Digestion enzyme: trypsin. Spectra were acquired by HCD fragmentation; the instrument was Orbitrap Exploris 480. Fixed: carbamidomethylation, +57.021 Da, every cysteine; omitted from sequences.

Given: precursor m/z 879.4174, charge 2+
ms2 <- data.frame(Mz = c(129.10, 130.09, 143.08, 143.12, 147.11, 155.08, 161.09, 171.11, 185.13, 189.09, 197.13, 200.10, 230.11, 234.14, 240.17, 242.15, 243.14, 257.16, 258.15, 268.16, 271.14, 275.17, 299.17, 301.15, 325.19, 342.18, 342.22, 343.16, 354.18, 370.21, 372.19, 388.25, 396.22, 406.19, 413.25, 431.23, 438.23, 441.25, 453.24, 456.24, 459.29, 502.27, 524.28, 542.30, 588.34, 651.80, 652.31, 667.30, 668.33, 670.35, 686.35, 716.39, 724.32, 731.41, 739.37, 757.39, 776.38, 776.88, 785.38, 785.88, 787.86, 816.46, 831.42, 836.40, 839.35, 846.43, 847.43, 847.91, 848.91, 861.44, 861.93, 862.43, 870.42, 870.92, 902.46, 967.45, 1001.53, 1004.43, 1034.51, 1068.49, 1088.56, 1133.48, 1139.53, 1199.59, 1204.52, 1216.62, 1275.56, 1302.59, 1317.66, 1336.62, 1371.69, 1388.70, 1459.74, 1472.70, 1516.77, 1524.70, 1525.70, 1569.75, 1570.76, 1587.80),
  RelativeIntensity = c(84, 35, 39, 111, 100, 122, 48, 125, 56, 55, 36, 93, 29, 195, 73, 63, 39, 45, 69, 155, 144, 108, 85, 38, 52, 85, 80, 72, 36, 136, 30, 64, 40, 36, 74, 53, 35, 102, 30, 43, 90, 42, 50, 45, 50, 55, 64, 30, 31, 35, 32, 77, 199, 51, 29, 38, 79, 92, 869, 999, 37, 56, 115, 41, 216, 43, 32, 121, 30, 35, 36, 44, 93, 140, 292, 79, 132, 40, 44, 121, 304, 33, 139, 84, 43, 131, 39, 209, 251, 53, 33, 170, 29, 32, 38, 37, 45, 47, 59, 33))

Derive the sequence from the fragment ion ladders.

A precursor at m/z 879.4174 with charge 2+ means a neutral mass of 1756.820 Da.

y series, C-terminal end first, starting from the mass of water plus a proton (19.018):
y1 147.11: +128.09 = K
y2 234.14: +87.03 = S
y4 406.19: +172.05 = a gap, perhaps D + G
y ion 667.30: +261.11 = a gap, perhaps F + N
y ion 724.32: +57.02 = G
y ion 839.35: +115.03 = D
y ion 967.45: +128.10 = K
y ion 1068.49: +101.04 = T
y ion 1139.53: +71.04 = A
y ion 1302.59: +163.06 = Y
y ion 1472.70: +170.11 = a gap, perhaps A + V, or G + L/I
y ion 1569.75: +97.05 = P
Gap from the last y ion to MH+: 188.08 = a gap, perhaps G + M, or S + T

b ladder, starting at 1.007 for a proton, read from the N-terminus:
b2 189.09: +188.08 = a gap, perhaps S + T
b4 343.16: +154.07 = a gap, perhaps G + P
b5 456.24: +113.08 = L/I
b ion 1034.51: +578.27 = a gap of unknown composition
b ion 1524.70: +490.19 = a gap of unknown composition
Remaining mass between the last b ion and MH+ - H2O: 215.12 = a gap, perhaps K + S

b 343.16 plus y 1472.70 differs from the neutral mass plus two protons by 57.03 = G

From these steps alone: [188.08]PGLYATKDG[261.11][172.05]SK. Each L may be isoleucine.

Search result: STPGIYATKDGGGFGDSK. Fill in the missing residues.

188.08 Da is ST, whose residues add up to 188.080.
261.11 Da is GGF, whose residues add up to 261.111.
172.05 Da is GD, whose residues add up to 172.048.
Total: 1756.827 Da calculated, 1756.820 Da from the precursor.

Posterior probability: 99%
Labelled peaks:
y1-H2O: 129.10
y1-NH3: 130.09
y1: 147.11
a2: 161.09
b2: 189.09
y2: 234.14
a3: 258.15
PGI internal: 268.16
KDG internal: 301.15
b4: 343.16
y4: 406.19
PGIY internal: 431.23
b5-H2O: 438.23
b5: 456.24
PGIYA internal: 502.27
y13^2+: 651.80
y7: 667.30
y8: 724.32
y16-H2O^2+: 776.38
y16-H2O^2+ iso1: 776.88
y16^2+: 785.38
y16^2+ iso1: 785.88
y9: 839.35
b9-NH3: 902.46
y10: 967.45
b10: 1034.51
y11: 1068.49
y12: 1139.53
y13: 1302.59
y15: 1472.70
b16: 1524.70
b16 iso1: 1525.70
y16: 1569.75
y16 iso1: 1570.76
Probable co-eluting peptide: AVAGAATQSVADQEAIQK/2 at m/z 879.46, with b2 171.11, b3 242.15, y2 275.17, b4 299.17, b5 370.21, y3 388.25, b6 441.25, y4 459.29, b7 542.30, y5 588.34, b8 670.35, y6 716.39, b9 757.39, y7 831.42, y9 1001.53, y10 1088.56, y11 1216.62, y12 1317.66, y13 1388.70, y14 1459.74, y15 1516.77, y16 1587.80